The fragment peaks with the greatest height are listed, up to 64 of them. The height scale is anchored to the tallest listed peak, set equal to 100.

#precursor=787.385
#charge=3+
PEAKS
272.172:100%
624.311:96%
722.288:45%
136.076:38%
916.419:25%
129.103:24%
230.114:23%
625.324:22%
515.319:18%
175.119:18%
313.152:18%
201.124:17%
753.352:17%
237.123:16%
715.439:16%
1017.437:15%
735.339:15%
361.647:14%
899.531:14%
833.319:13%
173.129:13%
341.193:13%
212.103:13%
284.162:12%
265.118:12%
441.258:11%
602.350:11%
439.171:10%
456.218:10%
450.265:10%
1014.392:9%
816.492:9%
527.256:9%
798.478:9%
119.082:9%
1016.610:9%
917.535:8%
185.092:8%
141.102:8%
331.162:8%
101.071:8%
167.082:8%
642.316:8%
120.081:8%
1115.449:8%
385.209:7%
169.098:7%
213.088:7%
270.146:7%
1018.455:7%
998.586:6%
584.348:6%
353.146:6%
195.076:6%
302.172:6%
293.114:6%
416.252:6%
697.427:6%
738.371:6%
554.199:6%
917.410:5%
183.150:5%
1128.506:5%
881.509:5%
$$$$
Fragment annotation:
y1 +R	175.12
y2 +P	272.17
y3 +S[Phospho]	439.17
y4 +D	554.20
y6 +PA	722.29
y6(2+)	361.65
y8 +YE	1014.39
y9 +T	1115.45
b4	416.25
b5 +V	515.32
b6 +S	602.35
b7 +I	715.44
b8 +T	816.49
b9 +T	917.54
b10 +V	1016.61
y3-H3PO4	341.19
y4-H3PO4	456.22
y5-H3PO4	527.26
y6-H3PO4	624.31
y7-H3PO4	753.35
y7-H2O	833.32
y8-H3PO4	916.42
b6-H2O	584.35
b7-H2O	697.43
b8-H2O	798.48
b9-H2O	899.53
b9-H2O(2+)	450.27
b10-H2O	998.59
int. PA-CO	141.10
int. PA	169.10
int. SI-CO	173.13
int. SI	201.12
int. TQ-H2O	212.10
int. TQ	230.11
int. TY-CO	237.12
int. TY	265.12
int. SIT-H2O	284.16
int. YE	293.11
int. SIT	302.17
int. TQT-H2O	313.15
int. TQT	331.16
imm(Q)	101.07
imm(Y)	136.08
Proposed sequence: KSSIVSITTVTQTYEPADS[Phospho]PR - 99%
Mods: phosphorylation on S19; Elemental formula: C98H163N26O39P; Source protein: Orotidine 5'-phosphate decarboxylase (pyr-4, P05035); Protein positions: 207-227; Measured neutral mass: 2359.133 Da

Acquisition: Taxon: Neurospora crassa. Recorded for this sample: strain: FGSC 2489; genotype: wild type; medium: Vogel's salts, pre-grown on 2% sucrose; treatment: D-galacturonic acid + L-rhamnose; dose: 1 mM each; time: 2 minute; extract: IMAC phosphopeptide enrichment. Digested with trypsin. Run on Q Exactive.